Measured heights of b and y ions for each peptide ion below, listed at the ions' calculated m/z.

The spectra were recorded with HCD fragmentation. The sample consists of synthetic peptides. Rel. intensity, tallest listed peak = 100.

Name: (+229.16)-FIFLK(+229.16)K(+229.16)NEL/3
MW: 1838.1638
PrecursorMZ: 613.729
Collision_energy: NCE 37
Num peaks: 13
132.102 2 y1
377.239 100 b1
490.323 58 b2
545.355 21 y5++
554.370 23 b5++
601.897 25 y6++
637.391 36 b3
675.431 66 y7++
731.974 57 y8++
750.475 14 b4
1089.703 6 y5
1202.787 5 y6
1349.856 4 y7

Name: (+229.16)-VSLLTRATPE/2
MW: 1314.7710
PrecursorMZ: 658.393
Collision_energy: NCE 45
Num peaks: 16
148.060 5 y1
245.113 100 y2
329.239 39 b1
346.161 8 y3
416.271 47 b2
450.297 19 b6++
485.816 2 b7++
529.355 64 b3
536.340 3 b8++
573.299 6 y5
642.439 52 b4
674.347 4 y6
743.486 14 b5
787.431 3 y7
900.515 4 y8
987.547 14 y9

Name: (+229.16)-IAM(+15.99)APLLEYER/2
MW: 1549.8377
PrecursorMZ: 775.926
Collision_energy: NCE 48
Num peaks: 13
175.119 100 y1
304.162 11 y2
343.254 68 b1
414.291 61 b2
467.225 41 y3
561.327 12 b3
596.267 6 y4
632.364 16 b4
709.352 6 y5
822.436 3 y6
842.501 3 b6
919.488 16 y7
990.525 12 y8

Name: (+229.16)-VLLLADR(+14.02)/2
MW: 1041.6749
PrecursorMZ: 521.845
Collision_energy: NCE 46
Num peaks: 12
189.135 100 y1
304.162 4 y2
329.239 43 b1
375.199 5 y3
442.323 54 b2
488.283 6 y4
555.407 42 b3
601.367 7 y5
668.491 12 b4
714.451 10 y6
739.528 2 b5
854.555 2 b6